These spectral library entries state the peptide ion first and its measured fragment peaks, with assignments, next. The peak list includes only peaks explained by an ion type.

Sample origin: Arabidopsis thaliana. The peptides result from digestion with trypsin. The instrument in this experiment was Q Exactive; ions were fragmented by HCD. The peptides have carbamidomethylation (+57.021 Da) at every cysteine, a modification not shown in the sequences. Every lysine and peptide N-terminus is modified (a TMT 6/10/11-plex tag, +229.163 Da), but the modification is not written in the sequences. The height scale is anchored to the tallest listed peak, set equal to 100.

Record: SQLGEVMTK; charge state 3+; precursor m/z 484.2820
230.170 50 cleaved tag
317.200 7 b1
376.275 65 y1
417.265 5 a2
445.259 42 b2
477.323 83 y2
530.349 8 a3
558.344 21 b3
590.352 11 y3-18
608.364 56 y3
615.366 39 b4
707.434 10 y4
716.411 30 a5
744.409 100 b5
815.480 7 a6
843.478 21 b6
Match probability: 99%

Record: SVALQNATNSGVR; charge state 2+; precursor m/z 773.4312
158.090 10 y1-17
175.119 59 y1
230.170 100 cleaved tag
289.207 21 a1
314.178 9 y3-17
317.202 71 b1
331.207 8 y3
388.275 34 a2
398.257 8 b2-18
401.211 9 y4-17
416.270 63 b2
418.238 9 y4
459.312 14 a3
487.307 95 b3
515.252 15 y5-17
532.282 11 y5
572.393 10 a4
600.393 61 b4
633.336 17 y6
704.367 21 y7
728.452 47 b5
764.428 47 parent-18^2
764.922 97 parent-17^2
801.385 11 y8-17
818.414 44 y8
842.491 43 b6
913.530 32 b7
929.438 14 y9-17
946.471 64 y9
1014.576 16 b8
1059.554 62 y10
1128.618 14 b9
1130.592 98 y11
1229.655 45 y12
1255.647 8 b11-17
1272.668 15 b11
1371.731 32 b12
Match probability: 99%

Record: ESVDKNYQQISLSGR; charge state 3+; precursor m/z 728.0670
136.074 7 imm. Y
158.091 14 y1-17
175.119 30 y1
215.112 7 y2-17
230.170 64 cleaved tag
302.143 15 y3-17
319.171 14 y3
331.216 16 a1
359.212 25 b1
432.251 9 y4
446.242 16 b2
509.302 17 b5^2
519.286 30 y5
545.311 13 b3
566.324 35 b6^2
632.362 16 y6
647.857 38 b7^2
660.340 74 b4
711.884 47 b8^2
722.069 33 parent-18^3
722.395 89 parent-17^3
753.422 13 y11-17^2
760.431 24 y7
761.930 100 y11^2
775.913 67 b9^2
819.449 15 y12^2
832.458 26 b10^2
866.961 19 b11-18^2
875.963 19 b11^2
888.492 25 y8
912.490 42 y14^2
923.507 7 b12-18^2
924.011 10 b12-17^2
995.521 9 b14-18^2
1004.527 47 b14^2
1051.546 21 y9
1165.595 11 y10
Match probability: 99%

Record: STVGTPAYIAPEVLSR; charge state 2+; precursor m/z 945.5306
136.076 12 imm. Y
175.119 23 y1
227.102 12 int PE
230.170 53 cleaved tag
245.123 7 y2-17
289.204 11 a1
317.201 29 b1
326.171 18 int PEV
332.158 8 int PAY
375.231 9 y3
390.256 18 a2
400.236 7 b2-18
418.250 48 b2
474.303 25 y4
489.322 20 a3
517.317 38 b3
574.339 42 b4
647.392 34 a5
657.377 12 b5-18
675.387 76 b5
683.377 11 y6-17
700.400 27 y6
754.405 6 y7-17
771.435 29 y7
843.481 29 b7
884.519 17 y8
936.529 42 parent-18^2
1006.539 31 b8
1047.575 12 y9
1119.624 32 b9
1190.658 31 b10
1215.668 100 y11
1373.741 47 y13
1472.822 13 y14
1473.815 15 y14 iso1
Match probability: 99%

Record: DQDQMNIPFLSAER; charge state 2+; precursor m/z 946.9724
120.080 9 imm. F
175.118 46 y1
230.169 100 cleaved tag
345.197 16 b1
473.257 11 b2
588.280 40 b3
716.344 17 b4
819.433 37 y7
847.387 15 b5
932.505 17 y8
937.960 17 parent-18^2
938.457 28 parent-17^2
938.962 36 parent-17^2 iso1
961.428 48 b6
1074.511 35 b7
1177.599 11 y10
1288.644 9 y11-17
1305.649 28 y11
Match probability: 99%

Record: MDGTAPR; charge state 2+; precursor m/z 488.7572
158.092 21 y1-17
175.119 84 y1
230.170 77 cleaved tag
255.145 84 y2-17
272.171 18 y2
326.180 9 y3-17
361.208 12 b1
476.237 53 b2
501.277 100 y5
533.256 12 b3
606.307 21 a4
616.300 37 y6
634.305 62 b4
677.347 28 a5
687.330 9 b5-18
705.343 75 b5
Match probability: 99%